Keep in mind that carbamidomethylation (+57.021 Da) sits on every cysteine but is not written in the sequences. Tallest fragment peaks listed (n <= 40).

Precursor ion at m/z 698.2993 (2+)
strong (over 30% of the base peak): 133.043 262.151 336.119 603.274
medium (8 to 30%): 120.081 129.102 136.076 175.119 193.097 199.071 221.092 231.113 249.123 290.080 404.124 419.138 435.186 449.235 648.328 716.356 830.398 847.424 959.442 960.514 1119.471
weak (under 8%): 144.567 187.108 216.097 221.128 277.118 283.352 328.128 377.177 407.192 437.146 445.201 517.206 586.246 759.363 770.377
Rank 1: EFCENLPEDSR
Posterior probability: 0.99
Share of listed intensity explained: 61%; Backbone bonds with an ion: 8 of 10; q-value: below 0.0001; Measured neutral mass: 1394.584 Da; Residues whose order the peaks leave open: E1-F2, P7-E8
Matched peaks: 175.119 (y1 +R); 262.151 (y2 +S); 377.177 (y3 +D); 603.274 (y5 +PE); 716.356 (y6 +L); 830.398 (y7 +N); 959.442 (y8 +E); 1119.471 (y9 +C); 277.118 (b2 +EF); 437.146 (b3 +C); 586.246 (y5-NH3); 407.192 (y7-NH3^2+); 419.138 (b3-H2O); 249.123 (a2); 290.080 (internal CE); 404.124 (internal CEN); 517.206 (internal CENL); 120.081 (imm(F)); 133.043 (imm(C(cam)))
Probably co-isolated: GYDVIAQAQSGTGK (2+), giving 221.092 (b2); 336.119 (b3); 435.186 (b4); 449.235 (y5); 648.328 (y7); 847.424 (y9); 960.514 (y10)

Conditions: Species sampled: Dicentrarchus labrax. Liver protein extracted in urea/thiourea/CHAPS, 2-D cleanup, SP3 preparation, Trypsin/LysC digestion; nanoLC on 50 cm C18 EASY-Spray column coupled to Q Exactive, positive DDA top-10 HCD; TOP3 precursor-intensity label-free quantification. The sample: material: liver; time: 85 days of feeding. The enzyme used for digestion was trypsin. The experiment used Q Exactive as its mass spectrometer.